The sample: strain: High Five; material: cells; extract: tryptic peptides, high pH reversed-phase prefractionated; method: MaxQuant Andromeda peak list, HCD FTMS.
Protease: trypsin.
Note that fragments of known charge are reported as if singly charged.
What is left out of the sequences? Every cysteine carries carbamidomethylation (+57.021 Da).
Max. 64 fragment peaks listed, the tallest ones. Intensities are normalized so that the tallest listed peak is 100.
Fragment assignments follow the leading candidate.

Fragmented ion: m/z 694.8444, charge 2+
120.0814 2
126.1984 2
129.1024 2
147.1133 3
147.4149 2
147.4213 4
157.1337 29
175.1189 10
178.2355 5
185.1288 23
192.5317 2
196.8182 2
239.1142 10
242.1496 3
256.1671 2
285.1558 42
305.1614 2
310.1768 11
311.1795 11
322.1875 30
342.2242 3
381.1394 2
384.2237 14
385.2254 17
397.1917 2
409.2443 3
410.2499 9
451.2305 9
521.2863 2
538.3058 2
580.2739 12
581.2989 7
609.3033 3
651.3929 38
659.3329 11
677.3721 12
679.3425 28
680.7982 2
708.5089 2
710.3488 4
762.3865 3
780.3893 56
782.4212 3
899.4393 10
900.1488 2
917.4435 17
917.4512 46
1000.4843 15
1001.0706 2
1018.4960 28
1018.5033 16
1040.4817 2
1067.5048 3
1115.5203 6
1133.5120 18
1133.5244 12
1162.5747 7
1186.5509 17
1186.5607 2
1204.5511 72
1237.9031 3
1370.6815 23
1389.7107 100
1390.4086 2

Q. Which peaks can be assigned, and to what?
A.
175.1189  y(1)
322.1875  y(2)
451.2305  y(3)
580.2739  y(4)
679.3425  y(5)
780.3893  y(6)
917.4512  y(7)
1018.4960  y(8)
1133.5244  y(9)
1204.5511  y(10)
659.3329  y(11)++
185.1288  b(2)
256.1671  b(3)
609.3033  b(6)
710.3488  b(7)
1067.5048  b(10)
305.1614  y(2)-NH3
762.3865  y(6)-H2O
899.4393  y(7)-H2O
1000.4843  y(8)-H2O
1115.5203  y(9)-H2O
1186.5509  y(10)-H2O
157.1337  a(2)
239.1142  int(TH)
120.0814  immonium F

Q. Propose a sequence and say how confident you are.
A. ALADTHTVEEFR
Confidence in the match: confident

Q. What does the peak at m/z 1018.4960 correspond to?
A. Ion y(8) is the peak at m/z 1018.4960: the last 8 residues (THTVEEFR), charge 1+.

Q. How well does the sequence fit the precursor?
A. The error is +0.8 ppm, given a calculated m/z of 694.8439.

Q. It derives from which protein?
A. Tropomodulin-1 isoform X1 (LOC113500422, A0A7E5W8N8, Trichoplusia ni), residues 328 to 339.